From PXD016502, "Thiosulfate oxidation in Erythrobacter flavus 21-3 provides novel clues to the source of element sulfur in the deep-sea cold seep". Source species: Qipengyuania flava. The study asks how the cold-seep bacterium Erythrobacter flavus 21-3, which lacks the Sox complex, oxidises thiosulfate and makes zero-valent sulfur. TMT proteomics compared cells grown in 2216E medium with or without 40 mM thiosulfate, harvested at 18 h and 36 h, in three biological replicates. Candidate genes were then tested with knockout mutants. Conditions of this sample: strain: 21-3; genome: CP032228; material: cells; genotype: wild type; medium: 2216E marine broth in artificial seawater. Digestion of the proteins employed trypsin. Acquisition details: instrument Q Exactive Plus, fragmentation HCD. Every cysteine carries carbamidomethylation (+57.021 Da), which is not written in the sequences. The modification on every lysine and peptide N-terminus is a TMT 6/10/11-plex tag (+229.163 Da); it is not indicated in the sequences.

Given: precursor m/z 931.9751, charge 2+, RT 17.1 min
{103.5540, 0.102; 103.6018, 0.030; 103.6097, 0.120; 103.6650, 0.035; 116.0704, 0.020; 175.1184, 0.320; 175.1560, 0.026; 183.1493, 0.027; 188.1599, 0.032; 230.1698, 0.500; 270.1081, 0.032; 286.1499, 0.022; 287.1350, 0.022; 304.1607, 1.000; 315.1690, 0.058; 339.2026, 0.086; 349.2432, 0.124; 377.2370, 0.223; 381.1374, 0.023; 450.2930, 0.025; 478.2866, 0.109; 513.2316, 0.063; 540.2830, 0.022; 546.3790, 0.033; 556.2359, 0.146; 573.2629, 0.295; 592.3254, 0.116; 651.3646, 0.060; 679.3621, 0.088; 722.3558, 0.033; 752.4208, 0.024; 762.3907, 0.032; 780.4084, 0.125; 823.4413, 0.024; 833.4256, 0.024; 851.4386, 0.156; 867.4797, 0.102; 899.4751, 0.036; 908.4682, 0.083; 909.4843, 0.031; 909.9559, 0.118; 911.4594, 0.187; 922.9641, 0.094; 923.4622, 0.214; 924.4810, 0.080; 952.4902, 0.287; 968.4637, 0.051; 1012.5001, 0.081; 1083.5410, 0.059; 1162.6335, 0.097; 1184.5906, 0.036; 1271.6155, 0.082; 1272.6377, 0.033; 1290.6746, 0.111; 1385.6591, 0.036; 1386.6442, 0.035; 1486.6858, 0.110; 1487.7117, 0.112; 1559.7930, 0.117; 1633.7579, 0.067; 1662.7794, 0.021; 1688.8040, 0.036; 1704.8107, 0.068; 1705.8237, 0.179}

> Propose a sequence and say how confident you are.
FTNSTATPLQPGDER
Chance of being right: 0.99

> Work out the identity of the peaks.
y1 (175.1184) | whole tag (230.1698) | int(PGD) (270.1081) | y2-H2O (286.1499) | y2-NH3 (287.1350) | y2 (304.1607) | int(PLQ) (339.2026) | a1 (349.2432) | b1 (377.2370) | a2 (450.2930) | b2 (478.2866) | y5-NH3 (556.2359) | y5 (573.2629) | b3 (592.3254) | a4 (651.3646) | b4 (679.3621) | b5-H2O (762.3907) | b5 (780.4084) | b6-H2O (833.4256) | b6 (851.4386) | y8 (911.4594) | precursor-H2O 2+ (922.9641) | precursor-NH3 2+ (923.4622) | b7 (952.4902) | y9 (1012.5001) | y10 (1083.5410) | b9 (1162.6335) | y11 (1184.5906) | y12 (1271.6155) | b10 (1290.6746) | y13 (1385.6591) | y14 (1486.6858) | b13 (1559.7930) | b14 (1688.8040)